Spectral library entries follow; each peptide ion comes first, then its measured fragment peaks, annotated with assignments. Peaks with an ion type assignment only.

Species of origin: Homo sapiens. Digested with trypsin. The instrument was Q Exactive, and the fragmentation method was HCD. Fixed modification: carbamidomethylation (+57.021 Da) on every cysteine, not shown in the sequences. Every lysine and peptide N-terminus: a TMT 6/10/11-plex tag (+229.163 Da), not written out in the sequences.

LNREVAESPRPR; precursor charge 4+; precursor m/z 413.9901
BEGIN PEAKS
158.093		13 y1-NH3
175.119		100 y1
230.170		94 tag ion
254.161		9 y2-H2O
254.653		34 y4-NH3++
255.145		17 y2-NH3
272.172		56 y2
298.169		7 y5-NH3++
306.683		80 y5++
307.203		19 b3++
315.259		9 a1
343.255		27 b1
351.213		7 internal PRP
371.724		22 b4++
406.721		45 y7++
411.246		14 y3-NH3
421.258		30 b5++
437.569		8 y11+++
456.256		41 y8++
456.779		54 b6++
457.301		8 b2
511.774		7 y9-H2O++
520.778		7 y9++
521.299		54 b7++
564.813		17 b8++
595.330		29 y5-NH3
596.374		7 b3-NH3
724.374		17 y6-NH3
725.413		8 b4-NH3
795.413		6 y7-NH3
END PEAKS
Chance of being right: 0.99

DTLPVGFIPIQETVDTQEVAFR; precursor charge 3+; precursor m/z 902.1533
BEGIN PEAKS
120.081		49 F immonium
169.134		6 internal PV-CO
175.119		15 y1
183.150		37 internal LP-CO
197.129		4 internal PV
211.144		13 internal LP
230.114		6 internal TQ
230.170		10 tag ion
240.098		4 internal QE-H2O
242.150		4 internal IQ
254.150		6 internal PVG
258.108		12 internal QE
322.188		6 y2
339.203		25 internal PIQ
341.147		6 internal QET-H2O
345.198		10 b1
359.157		9 internal QET
376.199		5 y3-NH3
393.225		14 y3
418.250		6 a2
446.245		28 b2
468.246		9 internal PIQE
474.184		5 internal DTQE
492.294		13 y4
531.335		18 a3
541.318		6 b3-H2O
559.330		100 b3
621.337		9 y5
656.384		8 b4
702.841		6 y12-H2O++
727.460		7 a5
732.370		4 y6-NH3
749.395		7 y6
755.452		22 b5
812.473		94 b6
850.443		42 y7
931.546		27 a7
959.541		77 b7
965.470		29 y8
1064.537		15 y9
1072.627		33 b8
1165.588		23 y10
1276.619		7 y11-H2O
1294.629		19 y11
1404.676		6 y12-H2O
1405.664		11 y12-NH3
1422.691		15 y12
1632.824		28 y14
END PEAKS
Chance of being right: 0.99

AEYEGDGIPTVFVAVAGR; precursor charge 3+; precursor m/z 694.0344
BEGIN PEAKS
120.081		9 F immonium
136.076		8 Y immonium
143.118		5 internal GI-CO
158.093		7 y1-NH3
171.113		20 internal GI
173.056		4 internal GD
175.119		21 y1
181.097		27 internal PT-H2O
199.108		16 internal PT
219.149		7 internal VF-CO
230.170		24 tag ion
232.140		7 y2
247.144		9 internal VF
273.212		5 a1
280.165		20 internal PTV-H2O
286.150		7 y3-NH3
298.176		12 internal PTV
301.208		14 b1
303.178		7 y3
318.182		7 internal FVA
402.250		10 y4
417.249		11 internal VFVA
430.250		36 b2
445.246		9 internal PTVF
473.284		27 y5
565.317		9 a3
572.352		25 y6
593.313		34 b3
615.352		7 internal PTVFVA
719.421		49 y7
722.356		22 b4
779.377		9 b5
818.488		27 y8
894.405		58 b6
919.535		17 y9
923.433		5 a7
951.426		100 b7
998.579		8 y10-H2O
1016.589		92 y10
1036.517		15 a8
1064.511		19 b8
END PEAKS
Chance of being right: 0.99

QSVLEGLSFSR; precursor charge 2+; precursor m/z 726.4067
BEGIN PEAKS
120.081		29 F immonium
158.092		16 y1-NH3
175.119		46 y1
207.113		13 internal SF-CO
230.170		100 tag ion
235.107		9 internal SF
240.135		6 internal GLS-H2O
243.134		7 internal LE
245.124		23 y2-NH3
258.144		4 internal GLS
262.151		6 y2
300.157		6 internal LEG
330.234		28 a1
358.229		46 b1
392.194		10 y3-NH3
409.218		5 y3
417.265		10 a2
445.261		44 b2
479.222		6 y4-NH3
496.251		8 y4
516.335		15 a3
526.317		7 b3-H2O
544.330		48 b3
609.334		5 y5
657.414		37 b4
666.357		53 y6
717.402		19 prec-H2O++
758.464		7 a5
786.457		30 b5
795.400		14 y7
843.478		56 b6
908.483		23 y8
928.563		11 a7
956.562		19 b7
1007.554		16 y9
1025.585		14 b8-H2O
1043.590		17 b8
1076.576		7 y10-H2O
1094.585		50 y10
END PEAKS
Chance of being right: 0.99